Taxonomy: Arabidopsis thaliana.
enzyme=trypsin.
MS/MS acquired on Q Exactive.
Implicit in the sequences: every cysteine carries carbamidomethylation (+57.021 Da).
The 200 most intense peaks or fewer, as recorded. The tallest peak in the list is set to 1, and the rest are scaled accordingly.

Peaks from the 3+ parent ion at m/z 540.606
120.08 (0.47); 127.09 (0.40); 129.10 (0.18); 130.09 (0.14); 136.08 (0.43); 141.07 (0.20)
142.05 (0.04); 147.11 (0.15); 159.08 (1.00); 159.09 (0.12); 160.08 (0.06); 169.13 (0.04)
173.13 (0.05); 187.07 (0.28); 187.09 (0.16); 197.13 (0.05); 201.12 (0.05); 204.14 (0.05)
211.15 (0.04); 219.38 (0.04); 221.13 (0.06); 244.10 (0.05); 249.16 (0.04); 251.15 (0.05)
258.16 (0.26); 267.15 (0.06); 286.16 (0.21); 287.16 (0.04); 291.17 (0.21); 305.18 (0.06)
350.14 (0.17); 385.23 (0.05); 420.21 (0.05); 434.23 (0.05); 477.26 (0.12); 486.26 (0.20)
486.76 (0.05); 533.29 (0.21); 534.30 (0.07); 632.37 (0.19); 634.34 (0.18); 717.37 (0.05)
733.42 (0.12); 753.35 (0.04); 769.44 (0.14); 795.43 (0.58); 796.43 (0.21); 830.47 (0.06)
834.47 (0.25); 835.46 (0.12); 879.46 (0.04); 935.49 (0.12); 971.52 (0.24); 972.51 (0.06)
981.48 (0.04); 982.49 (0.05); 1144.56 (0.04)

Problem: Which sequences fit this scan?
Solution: {"DAGEYLHTVTLESGK": 0.99}

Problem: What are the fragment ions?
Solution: 147.11 is y1; 204.14 is y2; 291.17 is y3; 420.21 is y4; 533.29 is y5; 267.15 is y5²⁺; 634.34 is y6; 733.42 is y7; 834.47 is y8; 971.52 is y9; 486.26 is y9²⁺; 717.37 is y13²⁺; 187.07 is b2; 244.10 is b3; 129.10 is y1-H2O; 130.09 is y1-NH3; 477.26 is y9-H2O²⁺; 159.08 is a2; 173.13 is int. TV-CO; 201.12 is int. TV; 251.15 is int. LH; 350.14 is int. GEY; 136.08 is Imm-Y; 160.08 is a2 13C; 486.76 is y9²⁺ 13C; 534.30 is y5 13C

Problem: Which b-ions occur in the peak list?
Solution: b2 and b3.

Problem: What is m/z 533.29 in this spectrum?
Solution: The peak at m/z 533.29 is y5: the last 5 residues (LESGK), charge 1+.